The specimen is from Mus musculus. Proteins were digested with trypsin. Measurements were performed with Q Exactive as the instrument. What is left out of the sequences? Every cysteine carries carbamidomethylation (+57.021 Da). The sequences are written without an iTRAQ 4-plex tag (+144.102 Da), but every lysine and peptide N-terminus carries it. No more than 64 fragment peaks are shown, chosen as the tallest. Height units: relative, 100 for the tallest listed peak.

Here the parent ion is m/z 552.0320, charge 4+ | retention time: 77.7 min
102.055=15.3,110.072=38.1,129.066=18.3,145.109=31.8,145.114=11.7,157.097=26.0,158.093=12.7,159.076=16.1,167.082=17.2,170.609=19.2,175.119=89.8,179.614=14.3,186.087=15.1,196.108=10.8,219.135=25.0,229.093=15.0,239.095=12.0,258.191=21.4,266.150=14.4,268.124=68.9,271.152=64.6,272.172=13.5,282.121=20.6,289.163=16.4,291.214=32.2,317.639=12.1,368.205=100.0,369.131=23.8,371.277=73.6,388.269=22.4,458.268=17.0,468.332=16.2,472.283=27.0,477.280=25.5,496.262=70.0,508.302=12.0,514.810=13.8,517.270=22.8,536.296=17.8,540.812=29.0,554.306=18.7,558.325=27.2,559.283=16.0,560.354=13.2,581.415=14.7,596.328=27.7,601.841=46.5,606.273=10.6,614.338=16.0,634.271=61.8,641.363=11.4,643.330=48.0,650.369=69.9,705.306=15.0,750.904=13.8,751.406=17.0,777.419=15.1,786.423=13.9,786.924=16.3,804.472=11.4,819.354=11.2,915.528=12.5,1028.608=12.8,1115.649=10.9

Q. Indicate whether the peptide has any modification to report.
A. Yep: phosphorylation on S2.

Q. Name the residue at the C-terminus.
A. R (arginine).

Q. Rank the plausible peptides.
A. GS[+79.9663]PPAAGGSPSSLKFPSHR
Chance of being right: 99%
Could also be: none close

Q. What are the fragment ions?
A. 110.072: immonium H, 129.066: int. AG, 145.109: whole tag, 158.093: y1-NH3, 175.119: y1, 186.087: int. AGG, 266.150: int. PPA, 271.152: b2-H3PO4, 368.205: b3-H3PO4, 369.131: b2, 458.268: y6²⁺, 496.262: y4, 514.810: y7²⁺, 536.296: b5-H3PO4, 558.325: y8²⁺, 560.354: int. SSLK, 601.841: y9²⁺, 606.273: a5, 634.271: b5, 641.363: y10-H2O²⁺, 643.330: y5, 650.369: y10²⁺, 705.306: b6, 750.904: y13²⁺, 751.406: y13²⁺+i, 777.419: y14-H2O²⁺, 786.423: y14²⁺, 786.924: y14²⁺+i, 804.472: int. PSSLKF, 819.354: b8, 915.528: y6, 1028.608: y7, 1115.649: y8

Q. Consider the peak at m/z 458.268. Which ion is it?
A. The m/z 458.268 peak is y6²⁺, meaning the last 6 residues (KFPSHR), charge 2+.

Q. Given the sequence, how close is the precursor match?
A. The expected m/z is 552.0319, making the error +0.3 ppm.

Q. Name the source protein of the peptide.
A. Krueppel-like factor 3 (Klf3, Q60980), residues 70 to 88.

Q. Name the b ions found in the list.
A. b2, b5, b6 and b8.